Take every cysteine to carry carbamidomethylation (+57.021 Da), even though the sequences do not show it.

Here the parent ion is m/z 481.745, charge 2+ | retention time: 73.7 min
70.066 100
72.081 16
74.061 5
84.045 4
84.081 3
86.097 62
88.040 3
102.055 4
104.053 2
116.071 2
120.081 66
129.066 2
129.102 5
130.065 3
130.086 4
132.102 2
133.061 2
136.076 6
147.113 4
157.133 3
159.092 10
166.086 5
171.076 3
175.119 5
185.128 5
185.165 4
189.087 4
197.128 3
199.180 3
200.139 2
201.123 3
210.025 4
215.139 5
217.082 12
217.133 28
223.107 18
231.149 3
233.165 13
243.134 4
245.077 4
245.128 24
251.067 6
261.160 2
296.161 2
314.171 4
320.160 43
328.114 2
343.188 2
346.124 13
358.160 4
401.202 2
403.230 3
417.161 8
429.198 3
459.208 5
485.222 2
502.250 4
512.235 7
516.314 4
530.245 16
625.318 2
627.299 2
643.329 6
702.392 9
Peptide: TDEIAIPFG (prob. 99%)
Monoisotopic mass: 961.4757 Da; Bond coverage: 6 of 8; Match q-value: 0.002; Species: Porites lobata; Neutral mass: 961.475 Da; Cleavage: one end was not made by the enzyme
Fragment annotation: y2 223.107; y3 320.160; b2 217.082; b3 346.124; b4 459.208; b5 530.245; b6 643.329; b3-H2O 328.114; b5-H2O 512.235; b6-H2O 625.318; a1 74.061; a2 189.087; a5 502.250; int. IA-CO 157.133; int. IA 185.128; int. EI-CO 215.139; int. PF-CO 217.133; int. EI 243.134; int. DE 245.077; int. PF 245.128; int. EIA-H2O 296.161; int. EIA 314.171; int. DEI 358.160; int. DEIA 429.198; P immonium 70.066; E-H2O immonium 84.045; L/I immonium 86.097; D immonium 88.040; E immonium 102.055; F immonium 120.081

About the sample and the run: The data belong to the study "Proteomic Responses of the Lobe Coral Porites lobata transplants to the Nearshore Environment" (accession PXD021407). The sample is from Porites lobata. Recorded for this sample: material: coral fragment; extract: host S9 post-mitochondrial protein fraction, tryptic digest. The protease used was trypsin. The measurements used Q Exactive as the mass spectrometer and HCD for fragmentation.